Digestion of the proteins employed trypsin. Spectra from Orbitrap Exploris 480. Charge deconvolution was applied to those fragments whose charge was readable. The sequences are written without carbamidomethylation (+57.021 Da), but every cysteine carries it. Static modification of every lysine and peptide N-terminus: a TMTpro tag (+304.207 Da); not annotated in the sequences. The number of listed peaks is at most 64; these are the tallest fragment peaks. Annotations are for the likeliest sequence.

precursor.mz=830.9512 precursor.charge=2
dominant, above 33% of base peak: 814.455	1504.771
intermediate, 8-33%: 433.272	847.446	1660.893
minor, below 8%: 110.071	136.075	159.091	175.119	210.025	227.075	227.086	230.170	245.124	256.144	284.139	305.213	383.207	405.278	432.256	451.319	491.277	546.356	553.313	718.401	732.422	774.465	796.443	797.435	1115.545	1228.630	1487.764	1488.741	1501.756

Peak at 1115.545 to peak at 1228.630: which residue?
For a gap of 113.085, the match is leucine or isoleucine (L/I), with residue mass 113.084.

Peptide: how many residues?
Residues: 12.

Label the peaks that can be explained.
159.091 immonium W; 175.119 y1; 245.124 y2-NH3; 256.144 int(PW-CO); 284.139 int(PW); 305.213 whole tag; 383.207 int(PWV); 405.278 a1; 432.256 y4; 433.272 b1; 546.356 b2; 553.313 int(PWVGI); 732.422 b4; 796.443 y7-H2O; 797.435 y7-NH3; 814.455 y7; 847.446 b5; 1115.545 y10; 1228.630 y11; 1660.893 precursor

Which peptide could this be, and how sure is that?
  QLGEDPWVGISR, 99%